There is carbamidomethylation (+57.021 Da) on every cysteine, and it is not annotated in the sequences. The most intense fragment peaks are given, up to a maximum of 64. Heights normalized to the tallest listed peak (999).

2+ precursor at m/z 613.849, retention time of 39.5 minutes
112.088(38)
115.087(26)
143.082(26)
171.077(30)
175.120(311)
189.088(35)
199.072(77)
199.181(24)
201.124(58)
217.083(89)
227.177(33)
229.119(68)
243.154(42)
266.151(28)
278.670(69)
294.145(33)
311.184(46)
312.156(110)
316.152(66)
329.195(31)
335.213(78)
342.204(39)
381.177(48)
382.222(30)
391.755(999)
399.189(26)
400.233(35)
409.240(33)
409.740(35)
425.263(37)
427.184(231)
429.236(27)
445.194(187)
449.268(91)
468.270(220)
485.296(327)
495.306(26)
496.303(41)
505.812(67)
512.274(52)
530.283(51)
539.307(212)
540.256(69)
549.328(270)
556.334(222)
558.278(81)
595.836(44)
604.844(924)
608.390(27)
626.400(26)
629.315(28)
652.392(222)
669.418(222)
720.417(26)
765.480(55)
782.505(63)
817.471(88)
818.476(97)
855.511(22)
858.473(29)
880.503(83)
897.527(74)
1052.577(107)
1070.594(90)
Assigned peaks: y1 +R at 175.120 | y4 +PGR at 485.296 | y5 +A at 556.334 | y5^2+ at 278.670 | y6 +L at 669.418 | y6^2+ at 335.213 | y7 +I at 782.505 | y7^2+ at 391.755 | y8 +D at 897.527 | y8^2+ at 449.268 | y9^2+ +L at 505.812 | y10^2+ +S at 549.328 | b2 +ES at 217.083 | b4 +LD at 445.194 | b5 +I at 558.278 | b10 at 1052.577 | y4-NH3 at 468.270 | y5-NH3 at 539.307 | y6-NH3 at 652.392 | y7-NH3 at 765.480 | y8-NH3 at 880.503 | b2-H2O at 199.072 | b3-H2O at 312.156 | b4-H2O at 427.184 | a2 at 189.088 | a5 at 530.283 | precursor-H2O^2+ at 604.844 | internal IL-CO at 199.181 | internal SL at 201.124 | internal IL at 227.177 | internal LD at 229.119 | internal PGR at 311.184 | internal SLD at 316.152 | internal LDI at 342.204 | internal APGR at 382.222 | internal SLDI at 429.236 | imm R-NH3 at 112.088
Peptide: ESLDILAPGRR
Confidence: firm, 99%
Molecular formula: C52H91N17O17; Calculated monoisotopic mass: 1225.6779 Da; Bonds covered: 8 of 10; Protein match: Pleckstrin homology domain-containing family G member 5 (PLEKHG5, O94827); Location: 192-202; Organism: Homo sapiens; Measured neutral mass: 1225.683 Da; Order not fixed by the main ion series: P8-R10

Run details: Sample: Homo sapiens. For digestion, trypsin was used. The technique used to fragment the peptides was HCD.